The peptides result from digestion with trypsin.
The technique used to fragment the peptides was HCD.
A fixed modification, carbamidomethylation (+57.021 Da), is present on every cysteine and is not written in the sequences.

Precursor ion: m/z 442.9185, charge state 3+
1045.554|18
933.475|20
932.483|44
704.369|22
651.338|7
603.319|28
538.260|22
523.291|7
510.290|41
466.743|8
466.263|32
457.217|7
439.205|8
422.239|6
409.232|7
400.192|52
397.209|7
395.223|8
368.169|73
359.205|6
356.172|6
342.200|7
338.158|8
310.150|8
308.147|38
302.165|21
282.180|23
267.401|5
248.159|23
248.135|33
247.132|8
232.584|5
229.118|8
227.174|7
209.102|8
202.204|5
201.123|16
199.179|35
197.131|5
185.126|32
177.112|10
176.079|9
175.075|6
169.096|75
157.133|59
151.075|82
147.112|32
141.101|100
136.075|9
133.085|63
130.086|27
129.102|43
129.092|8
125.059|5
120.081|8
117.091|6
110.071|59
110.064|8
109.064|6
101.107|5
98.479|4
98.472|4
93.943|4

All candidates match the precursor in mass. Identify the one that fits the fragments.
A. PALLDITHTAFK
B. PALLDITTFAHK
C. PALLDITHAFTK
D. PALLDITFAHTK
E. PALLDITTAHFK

C
Matching the b and y ions to the spectrum gives 13 for A, 12 for B, 15 for C, 13 for D and 12 for E.

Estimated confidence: firm
Assigned peaks:
- 147.112: y1
- 248.159: y2
- 395.223: y3
- 466.263: y4
- 603.319: y5
- 302.165: y5(2+)
- 704.369: y6
- 409.232: y7(2+)
- 932.483: y8
- 466.743: y8(2+)
- 1045.554: y9
- 523.291: y9(2+)
- 169.096: b2
- 282.180: b3
- 510.290: b5
- 129.102: y1-H2O
- 130.086: y1-NH3
- 422.239: b8-H2O(2+)
- 141.101: a2
- 157.133: internal-AL-CO
- 185.126: internal-AL
- 199.179: internal-LL-CO
- 201.123: internal-LD-CO
- 209.102: internal-HA
- 227.174: internal-LL
- 229.118: internal-LD
- 310.150: internal-THA
- 342.200: internal-LLD
- 356.172: internal-HAF
- 457.217: internal-THAF
- 101.107: imm K
- 110.071: imm H
- 120.081: imm F